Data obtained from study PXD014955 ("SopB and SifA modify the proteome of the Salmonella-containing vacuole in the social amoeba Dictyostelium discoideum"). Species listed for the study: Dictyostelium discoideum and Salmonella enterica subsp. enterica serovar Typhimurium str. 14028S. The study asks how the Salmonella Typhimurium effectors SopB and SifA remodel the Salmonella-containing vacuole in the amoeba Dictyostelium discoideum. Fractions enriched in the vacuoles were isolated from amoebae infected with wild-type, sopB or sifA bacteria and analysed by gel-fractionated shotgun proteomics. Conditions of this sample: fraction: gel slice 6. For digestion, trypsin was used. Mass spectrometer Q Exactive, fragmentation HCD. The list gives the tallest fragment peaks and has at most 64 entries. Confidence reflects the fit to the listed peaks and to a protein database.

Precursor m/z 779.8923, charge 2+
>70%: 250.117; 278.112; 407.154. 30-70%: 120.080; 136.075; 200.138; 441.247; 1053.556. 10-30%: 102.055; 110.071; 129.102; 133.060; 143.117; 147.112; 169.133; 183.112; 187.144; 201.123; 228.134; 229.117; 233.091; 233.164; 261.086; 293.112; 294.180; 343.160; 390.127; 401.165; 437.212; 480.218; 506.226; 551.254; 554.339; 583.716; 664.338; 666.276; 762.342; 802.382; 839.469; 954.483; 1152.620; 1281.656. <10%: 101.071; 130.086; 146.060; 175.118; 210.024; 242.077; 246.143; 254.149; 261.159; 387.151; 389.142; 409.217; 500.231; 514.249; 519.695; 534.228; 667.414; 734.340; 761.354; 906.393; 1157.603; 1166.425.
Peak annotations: 147.112 is y1, 294.180 is y2, 441.247 is y3, 667.414 is y5, 839.469 is y7, 954.483 is y8, 1053.556 is y9, 1152.620 is y10, 1281.656 is y11, 278.112 is b2, 407.154 is b3, 506.226 is b4, 129.102 is y1-H2O, 130.086 is y1-NH3, 261.086 is b2-NH3, 389.142 is b3-H2O, 390.127 is b3-NH3, 250.117 is a2, 201.123 is int(EV-CO), 229.117 is int(EV), 233.164 is int(IF-CO), 261.159 is int(IF), 293.112 is int(YE), 387.151 is int(VDGD), 401.165 is int(DGDI), 102.055 is imm. E, 120.080 is imm. F, 136.075 is imm. Y
Top candidate: NYEVVDGDIIFFK (99%)
Molecular formula: C74H107N15O22
Precursor mass error: -0.9 ppm
Intensity explained: 63%
Bonds covered: 9 of 12
Source protein: Obg-like ATPase 1 (DDB_G0268758, Q55ET7)
Location: 372-384
Taxon: Dictyostelium discoideum
Precursor neutral mass: 1557.770 Da
Stretches of unproven order: N1-Y2, G7-D8